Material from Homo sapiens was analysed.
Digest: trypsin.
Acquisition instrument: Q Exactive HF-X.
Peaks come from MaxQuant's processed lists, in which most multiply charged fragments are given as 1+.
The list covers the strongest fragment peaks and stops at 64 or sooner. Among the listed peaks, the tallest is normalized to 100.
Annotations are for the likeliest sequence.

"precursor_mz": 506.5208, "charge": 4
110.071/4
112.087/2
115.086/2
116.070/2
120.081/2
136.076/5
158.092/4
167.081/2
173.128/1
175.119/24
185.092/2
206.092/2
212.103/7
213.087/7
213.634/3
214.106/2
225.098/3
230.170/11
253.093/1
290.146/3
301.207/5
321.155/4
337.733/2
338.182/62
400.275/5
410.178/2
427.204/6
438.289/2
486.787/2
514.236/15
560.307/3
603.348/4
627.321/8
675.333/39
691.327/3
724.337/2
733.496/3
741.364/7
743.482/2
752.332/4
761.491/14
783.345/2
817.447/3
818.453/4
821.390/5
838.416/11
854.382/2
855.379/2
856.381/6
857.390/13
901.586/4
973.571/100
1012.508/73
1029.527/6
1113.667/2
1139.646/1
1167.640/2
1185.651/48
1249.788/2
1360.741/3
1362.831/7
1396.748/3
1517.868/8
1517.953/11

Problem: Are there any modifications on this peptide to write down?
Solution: Yes (a TMT 6/10/11-plex tag on the N-terminus and a TMT 6/10/11-plex tag on K2).

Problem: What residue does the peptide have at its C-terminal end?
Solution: The residue is arginine (R).

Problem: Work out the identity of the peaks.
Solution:
ion	m/z
y1	175.119
y2	290.146
y3	427.204
y3 2+	214.106
y4	514.236
y5	627.321
y6	741.364
y7	838.416
b2 2+	337.733
b3	761.491
b5	973.571
b7	1185.651
b9	1396.748
y1-NH3	158.092
y3-NH3	410.178
y6-NH3	724.337
y7-NH3	821.390
b3-H2O	743.482
b7-H2O	1167.640
a3	733.496
internal-SP-H2O	167.081
internal-SP	185.092
internal-PN	212.103
internal-PD	213.087
internal-SH	225.098
internal-HD	253.093
internal-LSH	338.182
immonium H	110.071
immonium R-NH3	112.087
tag ion	230.170

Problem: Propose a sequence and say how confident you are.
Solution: (tmt)-SK(tmt)SPDPDPNLSHDR
Estimated confidence: very strong, 99%
Next best: none close

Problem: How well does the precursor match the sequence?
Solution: Calculation gives m/z 506.5207, hence an error of +0.2 ppm.

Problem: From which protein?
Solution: Synaptopodin-2 (SYNPO2, Q9UMS6), residues 224 to 237.

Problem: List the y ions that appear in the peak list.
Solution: y1, y2, y3, y4, y5, y6 and y7.